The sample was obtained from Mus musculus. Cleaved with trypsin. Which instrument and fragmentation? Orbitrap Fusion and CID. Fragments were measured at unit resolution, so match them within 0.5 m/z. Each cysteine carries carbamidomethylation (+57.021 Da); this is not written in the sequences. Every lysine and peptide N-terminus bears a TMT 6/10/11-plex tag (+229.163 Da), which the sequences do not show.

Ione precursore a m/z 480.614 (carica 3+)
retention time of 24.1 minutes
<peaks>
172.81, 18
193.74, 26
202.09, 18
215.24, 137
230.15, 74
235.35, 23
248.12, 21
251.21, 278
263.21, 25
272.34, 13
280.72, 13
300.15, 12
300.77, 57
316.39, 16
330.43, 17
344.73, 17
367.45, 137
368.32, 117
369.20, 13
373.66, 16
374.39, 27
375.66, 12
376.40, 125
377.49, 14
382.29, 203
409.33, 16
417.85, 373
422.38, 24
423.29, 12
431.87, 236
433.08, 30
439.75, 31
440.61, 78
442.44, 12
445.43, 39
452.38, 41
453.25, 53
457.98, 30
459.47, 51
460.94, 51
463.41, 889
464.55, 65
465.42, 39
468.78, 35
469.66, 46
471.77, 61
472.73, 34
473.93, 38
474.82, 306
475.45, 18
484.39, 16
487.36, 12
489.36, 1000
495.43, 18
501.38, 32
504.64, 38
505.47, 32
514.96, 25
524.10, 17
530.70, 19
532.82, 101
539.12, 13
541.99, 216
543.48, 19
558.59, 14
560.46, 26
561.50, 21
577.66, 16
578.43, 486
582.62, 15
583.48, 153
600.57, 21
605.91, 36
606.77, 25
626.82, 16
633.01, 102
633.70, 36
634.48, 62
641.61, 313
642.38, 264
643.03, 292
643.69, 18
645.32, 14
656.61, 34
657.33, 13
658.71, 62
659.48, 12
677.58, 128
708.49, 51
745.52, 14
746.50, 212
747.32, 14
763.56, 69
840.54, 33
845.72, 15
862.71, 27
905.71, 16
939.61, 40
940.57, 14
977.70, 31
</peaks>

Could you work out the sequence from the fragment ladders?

A neutral mass of 1438.820 Da follows from the precursor at m/z 480.614 with charge 3+.

y fragments, read from the C-terminus, starting with one water and one proton (19.018):
y1 376.40: +357.38 = K(+229.16)
y2 463.41: +87.01 = S
y3 578.43: +115.02 = D
y4 677.58: +99.15 = V
y5 840.54: +162.96 = Y
y6 939.61: +99.07 = V
MH+ - last y ion: 500.22 = a mass that would fit D + R, after taking off the terminal +229.16

b ions read from the N-terminal end; the starting point is a proton (1.007):
b2 501.38: +500.37 = a mass that would fit D + R, after taking off the terminal +229.16
b3 600.57: +99.19 = V
b4 763.56: +162.99 = Y
b5 862.71: +99.15 = V
b6 977.70: +114.99 = D
Step from the last b ion to MH+ less water: 444.12 = a mass that would fit K(+229.16) + S

These singly charged ions give only part of the sequence: [500.37 Da]VYVDSK.

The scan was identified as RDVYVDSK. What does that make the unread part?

500.37 = [+229.1629]-RD (calculated 500.291)
Peptide mass: 1438.819 Da (calculated).

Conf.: very high
Ion assignments:
* 376.40 = y1
* 463.41 = y2
* 578.43 = y3
* 677.58 = y4
* 840.54 = y5
* 939.61 = y6
* 193.74 = b1++
* 501.38 = b2
* 251.21 = b2++
* 600.57 = b3
* 300.77 = b3++
* 763.56 = b4
* 382.29 = b4++
* 862.71 = b5
* 431.87 = b5++
* 977.70 = b6
* 489.36 = b6++
* 532.82 = b7++
* 445.43 = y2-H2O
* 560.46 = y3-H2O
* 583.48 = b3-NH3
* 746.50 = b4-NH3
* 474.82 = precursor-H2O+++
* 377.49 = y1 iso1
* 464.55 = y2 iso1
* 747.32 = b4-NH3 iso1
* 940.57 = y6 iso1